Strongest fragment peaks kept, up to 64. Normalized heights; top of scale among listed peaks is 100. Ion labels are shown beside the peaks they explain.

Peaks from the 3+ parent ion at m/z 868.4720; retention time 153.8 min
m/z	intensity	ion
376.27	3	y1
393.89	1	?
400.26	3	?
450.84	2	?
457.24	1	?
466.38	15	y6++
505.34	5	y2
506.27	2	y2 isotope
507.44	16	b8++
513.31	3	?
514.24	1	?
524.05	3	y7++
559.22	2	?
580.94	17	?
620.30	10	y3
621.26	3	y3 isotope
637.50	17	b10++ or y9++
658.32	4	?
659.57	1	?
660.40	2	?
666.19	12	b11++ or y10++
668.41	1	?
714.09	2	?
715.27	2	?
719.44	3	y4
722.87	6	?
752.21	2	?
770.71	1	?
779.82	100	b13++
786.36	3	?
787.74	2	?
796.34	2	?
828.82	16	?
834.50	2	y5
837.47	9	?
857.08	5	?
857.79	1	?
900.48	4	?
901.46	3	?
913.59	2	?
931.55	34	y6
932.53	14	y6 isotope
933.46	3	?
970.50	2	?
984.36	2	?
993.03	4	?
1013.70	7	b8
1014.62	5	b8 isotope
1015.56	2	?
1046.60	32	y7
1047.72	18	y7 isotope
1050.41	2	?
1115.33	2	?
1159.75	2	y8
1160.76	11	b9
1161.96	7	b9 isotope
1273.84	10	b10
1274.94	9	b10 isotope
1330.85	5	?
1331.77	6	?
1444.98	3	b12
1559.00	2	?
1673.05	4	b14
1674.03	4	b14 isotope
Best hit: (tmt)-TLDVGANLFIGNLDPDVDEK(tmt), confident, 99%
PTMs: a TMT 6/10/11-plex tag on the N-terminus and a TMT 6/10/11-plex tag on K20; Calculated monoisotopic mass: 2602.3896 Da; Error: +1.8 ppm; Intensity explained: 73%; Protein's organism: Paratrimastix pyriformis

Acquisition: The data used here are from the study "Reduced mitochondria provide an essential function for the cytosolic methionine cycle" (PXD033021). Organism of origin: Paratrimastix pyriformis. Experimental condition: material: cells; tmt channels: differential centrifugation subcellular fractions (LOPIT). Proteolytic enzyme: trypsin. Measured on Orbitrap Fusion (CID). Fragment m/z values are accurate only to about 0.5.